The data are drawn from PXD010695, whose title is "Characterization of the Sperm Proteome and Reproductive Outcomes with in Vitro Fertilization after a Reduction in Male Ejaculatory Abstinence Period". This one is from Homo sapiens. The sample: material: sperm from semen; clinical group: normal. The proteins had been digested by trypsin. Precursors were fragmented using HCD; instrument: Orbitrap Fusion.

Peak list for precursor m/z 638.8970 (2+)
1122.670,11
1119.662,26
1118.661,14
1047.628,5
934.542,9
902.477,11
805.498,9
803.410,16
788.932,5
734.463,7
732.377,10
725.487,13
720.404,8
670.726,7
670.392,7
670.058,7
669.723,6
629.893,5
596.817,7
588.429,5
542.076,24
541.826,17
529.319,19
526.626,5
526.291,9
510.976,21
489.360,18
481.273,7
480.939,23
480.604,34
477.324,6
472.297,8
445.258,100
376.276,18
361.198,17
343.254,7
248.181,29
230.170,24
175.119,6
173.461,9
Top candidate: [TMT6plex]-LEAGTVTK[TMT6plex] (very likely)
Modified residues: a TMT 6/10/11-plex tag on the N-terminus and a TMT 6/10/11-plex tag on K8
Chemical formula: C51[13C]8H103N11[15N]2O17
Monoisotopic mass: 1275.7804 Da
Error: -0.7 ppm
Matched intensity: 16%
Bonds covered: 5 of 7
From protein: Arpin (ARPIN, Q7Z6K5)
Location: 175-182
Organism: Homo sapiens
Neutral mass: 1275.779 Da
Order not fixed by the main ion series: G4-V6
Peak annotations:
230.170  intact tag
343.254  b1
376.276  y1
472.297  b2
477.324  y2
629.893  precursor-H2O++
734.463  y5
805.498  y6
934.542  y7